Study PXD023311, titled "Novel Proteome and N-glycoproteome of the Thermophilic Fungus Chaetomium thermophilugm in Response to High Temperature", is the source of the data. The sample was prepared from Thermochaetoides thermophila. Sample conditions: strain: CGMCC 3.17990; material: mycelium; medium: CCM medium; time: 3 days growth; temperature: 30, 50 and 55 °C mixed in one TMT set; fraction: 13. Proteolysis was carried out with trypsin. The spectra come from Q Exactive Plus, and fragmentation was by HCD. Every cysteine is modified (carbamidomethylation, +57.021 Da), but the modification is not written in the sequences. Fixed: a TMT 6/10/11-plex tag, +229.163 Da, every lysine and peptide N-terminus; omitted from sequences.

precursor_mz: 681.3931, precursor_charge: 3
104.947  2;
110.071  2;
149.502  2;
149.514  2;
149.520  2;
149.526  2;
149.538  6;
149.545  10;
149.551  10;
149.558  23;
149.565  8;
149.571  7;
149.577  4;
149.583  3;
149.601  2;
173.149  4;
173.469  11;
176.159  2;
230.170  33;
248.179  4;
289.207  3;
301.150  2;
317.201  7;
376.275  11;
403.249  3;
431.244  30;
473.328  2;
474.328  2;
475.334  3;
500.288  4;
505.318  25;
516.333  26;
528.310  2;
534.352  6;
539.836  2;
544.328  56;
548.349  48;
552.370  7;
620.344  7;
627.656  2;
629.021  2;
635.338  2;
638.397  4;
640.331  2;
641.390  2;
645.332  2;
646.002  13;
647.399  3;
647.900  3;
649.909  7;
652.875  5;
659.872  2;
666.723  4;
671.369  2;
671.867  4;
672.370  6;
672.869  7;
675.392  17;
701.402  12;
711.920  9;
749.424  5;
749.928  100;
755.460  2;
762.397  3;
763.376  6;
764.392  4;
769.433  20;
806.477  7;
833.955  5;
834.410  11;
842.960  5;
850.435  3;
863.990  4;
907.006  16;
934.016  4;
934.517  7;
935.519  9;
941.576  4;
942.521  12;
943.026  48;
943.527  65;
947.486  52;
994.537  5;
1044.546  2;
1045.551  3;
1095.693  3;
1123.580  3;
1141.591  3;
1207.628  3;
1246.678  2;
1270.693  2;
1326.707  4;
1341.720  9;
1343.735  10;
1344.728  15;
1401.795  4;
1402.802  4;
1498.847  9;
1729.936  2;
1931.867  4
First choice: SNIPPKPTEDEK (99%)
Modified residues: only the fixed ones
Precursor error: -4.4 ppm
Matched intensity: 53%
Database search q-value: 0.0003
Protein: Golgi SNAP receptor complex member 1 (CTHT_0009630, G0S0D5)
Residues: 37-48
Species: Chaetomium thermophilum
Observed mass: 2041.157 Da
Residues the ladder does not order: none
Interpreted peaks:
* 376.275 = y(1)+
* 505.318 = y(2)+
* 620.344 = y(3)+
* 850.435 = y(5)+
* 947.486 = y(6)+
* 652.875 = y(7)++
* 1401.795 = y(8)+
* 701.402 = y(8)++
* 1498.847 = y(9)+
* 749.928 = y(9)++
* 500.288 = y(9)+++
* 806.477 = y(10)++
* 317.201 = b(1)+
* 431.244 = b(2)+
* 544.328 = b(3)+
* 1095.693 = b(6)+
* 548.349 = b(6)++
* 647.399 = b(8)++
* 711.920 = b(9)++
* 769.433 = b(10)++
* 833.955 = b(11)++
* 539.836 = b(6)-NH3++
* 638.397 = b(8)-H2O++
* 289.207 = a(1)+
* 403.249 = a(2)+
* 516.333 = a(3)+
* 675.392 = parent-H2O+++
* 552.370 = internal-PPK
* 230.170 = cleaved tag
* 647.900 = b(8)++ 13C
* 1402.802 = y(8)+ 13C